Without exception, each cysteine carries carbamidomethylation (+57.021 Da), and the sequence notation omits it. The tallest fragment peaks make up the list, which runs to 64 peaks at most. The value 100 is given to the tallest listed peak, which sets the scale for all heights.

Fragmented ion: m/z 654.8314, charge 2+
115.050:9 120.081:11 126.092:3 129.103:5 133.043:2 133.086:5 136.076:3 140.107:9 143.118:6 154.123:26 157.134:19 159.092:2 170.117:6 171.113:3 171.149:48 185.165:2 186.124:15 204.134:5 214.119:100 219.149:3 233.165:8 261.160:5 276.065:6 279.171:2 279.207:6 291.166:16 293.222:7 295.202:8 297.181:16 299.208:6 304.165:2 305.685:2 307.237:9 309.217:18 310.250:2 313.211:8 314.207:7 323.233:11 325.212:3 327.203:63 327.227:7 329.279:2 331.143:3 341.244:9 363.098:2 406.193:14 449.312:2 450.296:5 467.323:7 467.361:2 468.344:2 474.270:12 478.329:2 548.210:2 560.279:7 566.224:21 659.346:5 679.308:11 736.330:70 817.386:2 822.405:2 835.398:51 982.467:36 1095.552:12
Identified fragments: 115.050 [b1]; 120.081 [imm(F)]; 129.103 [y1-H2O]; 133.043 [imm(C(cam))]; 143.118 [int. GL-CO]; 171.113 [int. GL]; 186.124 [a2]; 204.134 [y2]; 214.119 [b2]; 233.165 [int. LF-CO]; 261.160 [int. LF]; 276.065 [int. CD]; 291.166 [y3]; 299.208 [a3]; 304.165 [int. FVG]; 327.203 [b3]; 331.143 [int. GLC]; 363.098 [int. CDS]; 406.193 [y4]; 474.270 [b4]; 548.210 [y5-H2O]; 566.224 [y5]; 679.308 [y6]; 736.330 [y7]; 817.386 [y8-H2O]; 835.398 [y8]; 982.467 [y9]; 1095.552 [y10]
Best candidate: (+43.01)-AVLFVGLCDSGK (85%)
Calculated monoisotopic mass: 1307.6544 Da | Precursor mass error: -4.7 ppm | Matched intensity: 65% | Protein: Signal recognition particle receptor subunit beta (Srprb, P47758) | Residues: 64-75 | Taxon: Mus musculus | Neutral mass: 1307.648 Da

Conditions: Sample source (organism): Mus musculus. Proteins were proteolysed with trypsin. Fragmentation technique: HCD.